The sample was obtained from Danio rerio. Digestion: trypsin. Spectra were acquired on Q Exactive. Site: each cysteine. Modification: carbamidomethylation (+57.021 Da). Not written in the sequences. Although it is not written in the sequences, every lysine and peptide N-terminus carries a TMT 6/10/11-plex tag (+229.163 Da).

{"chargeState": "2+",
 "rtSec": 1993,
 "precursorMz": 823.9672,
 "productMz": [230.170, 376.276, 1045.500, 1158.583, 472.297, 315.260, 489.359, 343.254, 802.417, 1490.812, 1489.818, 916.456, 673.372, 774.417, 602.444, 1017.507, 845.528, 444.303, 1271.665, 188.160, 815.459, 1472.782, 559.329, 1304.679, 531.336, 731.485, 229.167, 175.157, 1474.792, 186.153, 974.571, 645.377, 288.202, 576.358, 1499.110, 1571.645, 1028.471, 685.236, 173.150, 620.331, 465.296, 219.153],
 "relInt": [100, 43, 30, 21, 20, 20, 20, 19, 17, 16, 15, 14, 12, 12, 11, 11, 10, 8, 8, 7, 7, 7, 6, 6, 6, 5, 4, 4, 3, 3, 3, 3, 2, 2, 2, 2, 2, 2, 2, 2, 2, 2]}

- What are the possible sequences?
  {"LESNENELLK": 0.99}

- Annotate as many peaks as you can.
  tag ion: 230.170
y1+: 376.276
b7+: 1045.500
b8+: 1158.583
b2+: 472.297
a1+: 315.260
y2+: 489.359
b1+: 343.254
b5+: 802.417
b6+: 916.456
b4+: 673.372
a5+: 774.417
y3+: 602.444
a7+: 1017.507
y5+: 845.528
a2+: 444.303
b9+: 1271.665
p-NH3++: 815.459
b3+: 559.329
y9+: 1304.679
a3+: 531.336
y4+: 731.485
y6+: 974.571
a4+: 645.377
b7-NH3+: 1028.471

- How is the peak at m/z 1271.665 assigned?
  The signal at m/z 1271.665 corresponds to b9+, namely the first 9 residues (LESNENELL), charge 1+.